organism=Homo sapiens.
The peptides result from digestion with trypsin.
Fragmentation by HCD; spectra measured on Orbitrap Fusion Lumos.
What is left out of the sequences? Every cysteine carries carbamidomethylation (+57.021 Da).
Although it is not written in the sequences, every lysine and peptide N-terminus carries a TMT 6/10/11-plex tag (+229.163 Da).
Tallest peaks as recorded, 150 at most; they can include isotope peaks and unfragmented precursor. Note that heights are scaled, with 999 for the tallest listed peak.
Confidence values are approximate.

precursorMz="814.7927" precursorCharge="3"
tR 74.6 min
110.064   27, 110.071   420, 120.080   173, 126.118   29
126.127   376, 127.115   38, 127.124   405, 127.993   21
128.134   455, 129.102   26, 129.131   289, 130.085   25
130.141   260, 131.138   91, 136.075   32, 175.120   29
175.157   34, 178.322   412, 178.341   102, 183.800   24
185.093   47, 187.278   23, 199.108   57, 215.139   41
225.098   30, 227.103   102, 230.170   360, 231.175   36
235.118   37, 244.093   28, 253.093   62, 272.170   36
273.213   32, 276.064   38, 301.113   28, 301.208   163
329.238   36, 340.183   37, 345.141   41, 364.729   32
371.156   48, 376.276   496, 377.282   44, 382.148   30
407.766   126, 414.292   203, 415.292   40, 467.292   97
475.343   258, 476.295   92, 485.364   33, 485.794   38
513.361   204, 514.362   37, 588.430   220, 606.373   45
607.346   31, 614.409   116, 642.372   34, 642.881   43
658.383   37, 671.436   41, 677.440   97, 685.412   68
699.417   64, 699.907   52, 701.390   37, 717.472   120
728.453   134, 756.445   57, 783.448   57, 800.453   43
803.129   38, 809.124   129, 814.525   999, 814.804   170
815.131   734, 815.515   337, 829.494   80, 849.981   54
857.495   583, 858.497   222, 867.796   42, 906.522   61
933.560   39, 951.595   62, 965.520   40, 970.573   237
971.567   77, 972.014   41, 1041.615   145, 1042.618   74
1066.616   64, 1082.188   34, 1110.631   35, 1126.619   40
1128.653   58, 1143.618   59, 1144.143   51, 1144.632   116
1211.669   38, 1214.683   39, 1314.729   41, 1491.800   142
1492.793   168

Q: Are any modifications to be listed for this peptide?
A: No reportable modification.

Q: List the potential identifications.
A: ALVTGGEIASTFDHPELVK (99%)

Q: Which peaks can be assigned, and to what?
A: immonium H = 110.071, immonium F = 120.080, reporter = 126.118, reporter = 126.127, reporter = 127.124, reporter = 128.134, reporter = 129.131, reporter = 130.141, reporter = 131.138, int(PE-CO) = 199.108, int(DH-CO) = 225.098, int(PE) = 227.103, tag ion = 230.170, tag ion 13C = 231.175, int(HP) = 235.118, int(GGE) = 244.093, int(DH) = 253.093, a1 = 273.213, b1 = 301.208, int(TGGE) = 345.141, y1 = 376.276, y1 13C = 377.282, y5++ = 407.766, b2 = 414.292, b2 13C = 415.292, y6-H2O++ = 467.292, y2 = 475.343, y6++ = 476.295, a3 = 485.364, b3 = 513.361, b3 13C = 514.362, y3 = 588.430, y8++ = 607.346, b4 = 614.409, b5 = 671.436, y10++ = 701.390, y4 = 717.472, b6 = 728.453, precursor-NH3+++ = 809.124, b7 = 857.495, b7 13C = 858.497, y6 = 951.595, y16++ = 965.520, b8 = 970.573, b9 = 1041.615, b9 13C = 1042.618, y7 = 1066.616, b10-H2O = 1110.631, b10 = 1128.653, y9 = 1314.729, b13 = 1491.800, b13 13C = 1492.793

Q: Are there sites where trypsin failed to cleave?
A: Count: 0.

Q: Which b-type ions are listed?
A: b1, b2, b3, b4, b5, b6, b7, b8, b9, b10 and b13.

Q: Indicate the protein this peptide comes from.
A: T-complex protein 1 subunit beta (CCT2, P78371), residues 324 to 342.

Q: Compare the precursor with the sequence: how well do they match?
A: Error -0.4 ppm vs. calculated m/z 814.7930.